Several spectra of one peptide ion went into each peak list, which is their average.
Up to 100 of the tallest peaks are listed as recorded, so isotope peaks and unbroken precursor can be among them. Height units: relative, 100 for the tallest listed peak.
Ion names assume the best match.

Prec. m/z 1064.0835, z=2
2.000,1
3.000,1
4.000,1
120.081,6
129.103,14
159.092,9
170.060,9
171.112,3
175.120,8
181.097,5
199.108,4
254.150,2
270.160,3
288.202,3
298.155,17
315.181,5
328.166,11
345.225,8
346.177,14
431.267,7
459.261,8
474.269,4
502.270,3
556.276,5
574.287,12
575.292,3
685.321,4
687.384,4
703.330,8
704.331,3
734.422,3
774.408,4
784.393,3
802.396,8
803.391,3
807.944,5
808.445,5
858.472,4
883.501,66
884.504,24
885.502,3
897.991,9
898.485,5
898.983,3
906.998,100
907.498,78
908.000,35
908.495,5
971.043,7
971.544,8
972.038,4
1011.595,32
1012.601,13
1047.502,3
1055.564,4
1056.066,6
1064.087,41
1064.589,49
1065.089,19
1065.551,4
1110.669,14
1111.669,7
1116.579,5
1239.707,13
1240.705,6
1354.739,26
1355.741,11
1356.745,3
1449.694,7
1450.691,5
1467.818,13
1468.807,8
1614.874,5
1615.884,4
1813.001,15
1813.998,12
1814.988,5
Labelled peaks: 175.12 y_1, 345.23 y_3, 474.27 y_4, 687.38 y_6, 883.50 y_8, 1011.60 y_9, 1110.67 y_10, 1239.71 y_11, 1354.74 y_12, 1467.82 y_13, 734.42 y_13 2+, 1614.87 y_14, 807.94 y_14 2+, 858.47 y_15 2+, 1813.00 y_16, 907.00 y_16 2+, 971.04 y_17 2+, 315.18 b_2, 1116.58 b_9, 897.99 y_16-H2O 2+, 298.16 b_2-NH3, 1055.56 prec-NH3 2+, 1064.09 prec 2+, 171.11 int(AV), 181.10 int(PT-H2O), 199.11 int(PT), 328.17 int(PTF-H2O), 346.18 int(PTF), 459.26 int(PTFI), 574.29 int(PTFID), 703.33 int(PTFIDE), 120.08 immonium F, 159.09 immonium W, 575.29 int(PTFID) M+1, 704.33 int(PTFIDE) M+1, 808.45 y_14 2+ M+1, 884.50 y_8 M+1, 885.50 y_8 M+2, 898.49 y_16-H2O 2+ M+1, 898.98 y_16-H2O 2+ M+2, 907.50 y_16 2+ M+1, 908.00 y_16 2+ M+2, 908.50 y_16 2+ M+3, 971.54 y_17 2+ M+1, 972.04 y_17 2+ M+2, 1012.60 y_9 M+1, 1056.07 prec-NH3 2+ M+1, 1064.59 prec 2+ M+1, 1065.09 prec 2+ M+2, 1111.67 y_10 M+1, 1240.71 y_11 M+1, 1355.74 y_12 M+1, 1356.75 y_12 M+2, 1468.81 y_13 M+1, 1615.88 y_14 M+1, 1814.00 y_16 M+1, 1814.99 y_16 M+2
Suggested sequence: WKPTFIDEVKPVNVEAVR
P(correct): 0.99
Other candidates: none
Molecular formula: C99H155N25O27 | Calculated monoisotopic mass: 2126.1524 Da | Intensity explained: 90% | Bond coverage: 14 of 17 | Protein match: Modulator of FtsH protease HflK (hflK, P0ABC7)

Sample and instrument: The biological source of the sample is Escherichia coli. Precursors were fragmented using HCD.